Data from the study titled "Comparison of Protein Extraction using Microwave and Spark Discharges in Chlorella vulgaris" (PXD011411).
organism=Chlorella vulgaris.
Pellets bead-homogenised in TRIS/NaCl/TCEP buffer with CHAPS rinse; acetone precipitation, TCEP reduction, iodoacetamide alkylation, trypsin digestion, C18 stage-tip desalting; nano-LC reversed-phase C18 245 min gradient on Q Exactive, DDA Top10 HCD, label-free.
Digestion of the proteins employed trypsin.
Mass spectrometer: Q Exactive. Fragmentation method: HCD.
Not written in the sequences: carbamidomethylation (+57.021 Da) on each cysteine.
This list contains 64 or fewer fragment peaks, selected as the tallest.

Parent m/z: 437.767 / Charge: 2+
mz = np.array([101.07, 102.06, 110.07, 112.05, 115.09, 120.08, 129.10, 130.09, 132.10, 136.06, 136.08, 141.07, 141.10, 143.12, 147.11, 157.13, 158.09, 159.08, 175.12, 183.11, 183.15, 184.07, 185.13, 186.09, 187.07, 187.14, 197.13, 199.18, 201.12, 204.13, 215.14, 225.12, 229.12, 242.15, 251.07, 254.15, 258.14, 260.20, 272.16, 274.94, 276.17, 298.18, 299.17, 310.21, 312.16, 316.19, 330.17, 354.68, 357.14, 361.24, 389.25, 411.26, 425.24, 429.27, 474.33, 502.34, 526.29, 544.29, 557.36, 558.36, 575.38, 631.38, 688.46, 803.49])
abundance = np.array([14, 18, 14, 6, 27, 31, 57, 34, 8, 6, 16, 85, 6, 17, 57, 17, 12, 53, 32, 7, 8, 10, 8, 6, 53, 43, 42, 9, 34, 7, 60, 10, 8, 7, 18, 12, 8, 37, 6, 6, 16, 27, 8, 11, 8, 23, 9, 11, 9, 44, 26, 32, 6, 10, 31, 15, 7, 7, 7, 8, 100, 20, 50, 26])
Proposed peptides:
1. ADITLTIK	99%
Calculated mass: 873.5171 Da
Explained intensity: 45%
Bonds covered: 7 of 7
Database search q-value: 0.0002
Protein match: SCP2 domain-containing protein (D9Q98_006258, A0A9D4TXB2)
Position in protein: 98-105
Taxon: Chlorella vulgaris
Residues the ladder does not order: none
Marked peaks: 129.10 is y1-H2O, 130.09 is y1-NH3, 147.11 is y1, 159.08 is a2, 187.07 is b2, 260.20 is y2, 272.16 is a3, 298.18 is TLT-H2O internal, 312.16 is DIT-H2O internal, 316.19 is TLT internal, 330.17 is DIT internal, 361.24 is y3, 429.27 is ITLT internal, 474.33 is y4, 557.36 is y5-H2O, 575.38 is y5, 688.46 is y6, 803.49 is y7